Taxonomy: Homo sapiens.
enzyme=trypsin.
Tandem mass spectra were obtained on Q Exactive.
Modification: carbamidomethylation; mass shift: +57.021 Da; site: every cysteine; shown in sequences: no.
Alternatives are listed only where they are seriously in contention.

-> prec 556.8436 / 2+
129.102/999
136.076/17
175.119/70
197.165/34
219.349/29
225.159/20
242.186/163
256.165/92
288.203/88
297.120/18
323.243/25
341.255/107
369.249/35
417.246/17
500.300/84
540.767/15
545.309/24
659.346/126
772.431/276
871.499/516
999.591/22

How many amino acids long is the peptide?
9 residues.

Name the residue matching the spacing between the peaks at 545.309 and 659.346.
Gap 114.037: asparagine (N), residue mass 114.043.

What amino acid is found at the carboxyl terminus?
Arginine [R].

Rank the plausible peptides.
IKVLNQELR 99%

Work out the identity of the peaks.
175.119 y(1); 288.203 y(2); 417.246 y(3); 545.309 y(4); 659.346 y(5); 772.431 y(6); 871.499 y(7); 999.591 y(8); 500.300 y(8)^2; 242.186 b(2); 341.255 b(3); 225.159 b(2)-17; 323.243 b(3)-18

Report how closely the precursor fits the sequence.
Taking 556.8429 as the calculated m/z, the error equals +1.2 ppm.

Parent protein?
Apolipoprotein D (APOD, P05090), residues 74 to 82.